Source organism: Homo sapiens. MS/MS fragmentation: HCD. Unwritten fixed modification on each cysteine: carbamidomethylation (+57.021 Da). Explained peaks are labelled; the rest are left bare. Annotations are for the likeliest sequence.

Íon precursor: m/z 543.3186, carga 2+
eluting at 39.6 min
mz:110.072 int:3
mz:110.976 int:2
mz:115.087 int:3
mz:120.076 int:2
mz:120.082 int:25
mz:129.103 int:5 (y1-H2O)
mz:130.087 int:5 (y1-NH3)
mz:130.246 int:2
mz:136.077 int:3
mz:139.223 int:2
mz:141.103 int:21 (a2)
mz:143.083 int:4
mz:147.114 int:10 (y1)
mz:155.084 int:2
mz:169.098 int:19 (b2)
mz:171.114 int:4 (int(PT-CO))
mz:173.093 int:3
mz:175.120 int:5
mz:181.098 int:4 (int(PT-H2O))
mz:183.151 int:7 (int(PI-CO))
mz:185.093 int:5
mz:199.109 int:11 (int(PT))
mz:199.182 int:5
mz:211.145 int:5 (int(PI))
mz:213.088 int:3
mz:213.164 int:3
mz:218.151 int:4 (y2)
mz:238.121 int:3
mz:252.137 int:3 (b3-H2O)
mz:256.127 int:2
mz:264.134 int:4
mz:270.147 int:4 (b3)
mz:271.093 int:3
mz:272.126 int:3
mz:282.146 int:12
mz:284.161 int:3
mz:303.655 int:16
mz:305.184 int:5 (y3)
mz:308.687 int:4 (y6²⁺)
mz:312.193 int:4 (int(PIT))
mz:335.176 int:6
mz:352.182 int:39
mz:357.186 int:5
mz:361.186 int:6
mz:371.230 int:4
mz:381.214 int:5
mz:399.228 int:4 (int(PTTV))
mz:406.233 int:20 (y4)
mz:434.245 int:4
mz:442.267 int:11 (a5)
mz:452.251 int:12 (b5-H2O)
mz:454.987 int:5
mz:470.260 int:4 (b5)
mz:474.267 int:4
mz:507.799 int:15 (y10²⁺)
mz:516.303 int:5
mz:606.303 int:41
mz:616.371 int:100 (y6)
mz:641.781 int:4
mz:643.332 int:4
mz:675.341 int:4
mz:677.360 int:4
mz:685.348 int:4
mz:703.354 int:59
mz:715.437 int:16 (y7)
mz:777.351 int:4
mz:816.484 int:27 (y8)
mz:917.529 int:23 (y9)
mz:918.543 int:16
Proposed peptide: APTTVPITSAK - 99%
Chemical formula: C48H84N12O16
Calculated monoisotopic mass: 1084.6128 Da
Matched intensity: 51%
Bond coverage: 9 of 10
Residues whose order the peaks leave open: P6-I7